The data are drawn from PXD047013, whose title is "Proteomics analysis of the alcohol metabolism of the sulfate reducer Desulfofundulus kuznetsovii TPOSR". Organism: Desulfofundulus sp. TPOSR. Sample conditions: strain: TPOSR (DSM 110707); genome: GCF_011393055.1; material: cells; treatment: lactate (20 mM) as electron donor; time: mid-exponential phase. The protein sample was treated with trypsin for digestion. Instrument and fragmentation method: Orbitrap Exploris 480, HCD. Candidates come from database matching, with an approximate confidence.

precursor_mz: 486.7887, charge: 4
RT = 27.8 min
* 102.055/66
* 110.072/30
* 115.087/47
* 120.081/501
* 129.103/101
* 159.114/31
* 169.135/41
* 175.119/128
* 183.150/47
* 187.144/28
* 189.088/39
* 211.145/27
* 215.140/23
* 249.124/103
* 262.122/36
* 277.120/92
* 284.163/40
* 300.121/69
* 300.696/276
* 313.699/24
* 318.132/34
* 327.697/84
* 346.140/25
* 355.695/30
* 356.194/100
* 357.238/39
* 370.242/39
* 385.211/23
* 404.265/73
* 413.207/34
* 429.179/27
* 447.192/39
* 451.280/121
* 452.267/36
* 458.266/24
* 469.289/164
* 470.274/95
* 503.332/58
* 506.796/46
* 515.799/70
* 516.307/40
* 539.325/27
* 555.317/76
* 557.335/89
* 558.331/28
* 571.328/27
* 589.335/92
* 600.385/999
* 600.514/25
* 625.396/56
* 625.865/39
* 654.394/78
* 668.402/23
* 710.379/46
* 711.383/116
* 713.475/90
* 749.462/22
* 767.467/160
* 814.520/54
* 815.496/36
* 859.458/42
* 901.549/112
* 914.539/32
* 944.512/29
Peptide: VSKLEPLFESTIPVTKR
Probability: 0.99
Modified residues: none; Calculated mass: 1943.1092 Da; Error: +8.5 ppm; Matched intensity: 71%; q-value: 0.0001; Measured neutral mass: 1943.126 Da; Order not shown by the fragments: V1-E5, T15-K16
Assigned peaks: 175.12 -> y1 | 404.27 -> y3 | 503.33 -> y4 | 600.39 -> y5 | 300.70 -> y5++ | 713.48 -> y6 | 357.24 -> y6++ | 814.52 -> y7 | 901.55 -> y8 | 451.28 -> y8++ | 515.80 -> y9++ | 589.34 -> y10++ | 557.34 -> b5 | 654.39 -> b6 | 327.70 -> b6++ | 767.47 -> b7 | 914.54 -> b8 | 506.80 -> y9-H2O++ | 539.33 -> b5-H2O | 749.46 -> b7-H2O | 159.11 -> a2 | 183.15 -> internal-PL-CO | 187.14 -> internal-TI-CO | 189.09 -> internal-ST | 211.15 -> internal-PL | 215.14 -> internal-TI | 249.12 -> internal-FE-CO | 277.12 -> internal-FE | 300.12 -> internal-EST-H2O | 318.13 -> internal-EST | 458.27 -> internal-SKLE | 102.06 -> Imm-E | 120.08 -> Imm-F